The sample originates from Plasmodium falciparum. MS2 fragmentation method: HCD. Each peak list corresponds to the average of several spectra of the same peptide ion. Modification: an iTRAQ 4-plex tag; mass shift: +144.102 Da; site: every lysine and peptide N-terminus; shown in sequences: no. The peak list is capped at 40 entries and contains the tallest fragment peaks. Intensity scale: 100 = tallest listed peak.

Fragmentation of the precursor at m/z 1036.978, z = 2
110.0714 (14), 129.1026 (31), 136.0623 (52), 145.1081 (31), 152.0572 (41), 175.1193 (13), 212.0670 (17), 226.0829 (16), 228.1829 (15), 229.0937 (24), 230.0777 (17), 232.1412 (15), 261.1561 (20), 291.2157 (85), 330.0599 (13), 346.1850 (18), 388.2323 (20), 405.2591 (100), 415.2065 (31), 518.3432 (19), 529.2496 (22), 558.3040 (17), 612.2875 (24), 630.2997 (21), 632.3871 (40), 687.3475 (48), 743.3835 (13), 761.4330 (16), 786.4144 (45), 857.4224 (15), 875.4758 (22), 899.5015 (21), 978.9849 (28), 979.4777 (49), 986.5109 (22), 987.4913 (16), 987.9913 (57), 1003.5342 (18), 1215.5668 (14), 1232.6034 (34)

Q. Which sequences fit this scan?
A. SNS(ph)NTINDQNENINK - 85%; alternatively SNSNT(ph)INDQNENINK - 10%

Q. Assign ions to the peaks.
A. 291.2157 [y1], 405.2591 [y2], 518.3432 [y3], 632.3871 [y4], 761.4330 [y5], 875.4758 [y6], 1003.5342 [y7], 1232.6034 [y9], 232.1412 [b1], 346.1850 [b2], 388.2323 [y2-NH3], 986.5109 [y7-NH3], 1215.5668 [y9-NH3], 415.2065 [b3-H3PO4], 529.2496 [b4-H3PO4], 630.2997 [b5-H3PO4], 743.3835 [b6-H3PO4], 857.4224 [b7-H3PO4], 987.9913 [precursor-H3PO4^2], 230.0777 [internal ND], 145.1081 [cleaved tag]

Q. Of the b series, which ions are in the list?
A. b1 and b2.

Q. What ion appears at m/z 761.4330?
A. The peak at m/z 761.4330 is the ion y5, which here means the last 5 residues (ENINK), charge 1+.

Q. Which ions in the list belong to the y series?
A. y1, y2, y3, y4, y5, y6, y7 and y9.